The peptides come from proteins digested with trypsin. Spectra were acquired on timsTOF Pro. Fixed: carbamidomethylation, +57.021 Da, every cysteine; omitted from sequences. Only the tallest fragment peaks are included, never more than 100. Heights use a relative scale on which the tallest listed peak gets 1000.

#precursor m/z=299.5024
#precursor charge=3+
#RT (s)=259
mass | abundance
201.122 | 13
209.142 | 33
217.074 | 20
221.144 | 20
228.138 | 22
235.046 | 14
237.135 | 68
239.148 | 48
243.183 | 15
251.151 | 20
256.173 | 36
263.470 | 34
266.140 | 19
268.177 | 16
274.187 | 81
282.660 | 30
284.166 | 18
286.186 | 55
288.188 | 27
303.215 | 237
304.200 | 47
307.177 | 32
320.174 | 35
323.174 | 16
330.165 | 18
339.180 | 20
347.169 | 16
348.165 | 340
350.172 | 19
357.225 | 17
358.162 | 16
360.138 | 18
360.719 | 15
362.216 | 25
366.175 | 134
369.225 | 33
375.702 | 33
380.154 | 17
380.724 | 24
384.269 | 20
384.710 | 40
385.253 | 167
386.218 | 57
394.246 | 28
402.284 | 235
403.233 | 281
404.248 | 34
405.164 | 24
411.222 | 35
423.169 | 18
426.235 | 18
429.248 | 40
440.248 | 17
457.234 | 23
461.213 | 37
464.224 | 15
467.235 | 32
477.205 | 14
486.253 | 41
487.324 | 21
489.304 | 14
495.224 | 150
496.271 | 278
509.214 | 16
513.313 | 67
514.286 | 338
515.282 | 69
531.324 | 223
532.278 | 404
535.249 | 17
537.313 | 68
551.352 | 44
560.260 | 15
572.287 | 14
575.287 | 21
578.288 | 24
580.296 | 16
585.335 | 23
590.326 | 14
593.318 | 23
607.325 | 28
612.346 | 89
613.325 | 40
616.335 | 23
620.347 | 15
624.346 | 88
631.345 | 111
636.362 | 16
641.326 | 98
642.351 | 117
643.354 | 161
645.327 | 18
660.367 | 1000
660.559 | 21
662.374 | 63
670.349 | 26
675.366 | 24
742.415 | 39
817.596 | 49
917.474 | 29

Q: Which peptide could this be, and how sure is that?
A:
* HVEEVRK [99%]

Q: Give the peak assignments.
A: 303.215 y2, 402.284 y3, 531.324 y4, 660.367 y5, 237.135 b2, 366.175 b3, 495.224 b4, 375.702 b6^2, 286.186 y2-NH3, 385.253 y3-NH3, 513.313 y4-H2O, 642.351 y5-H2O, 742.415 y6-NH3, 348.165 b3-H2O, 477.205 b4-H2O, 209.142 a2, 358.162 VEE internal, 457.234 VEEV internal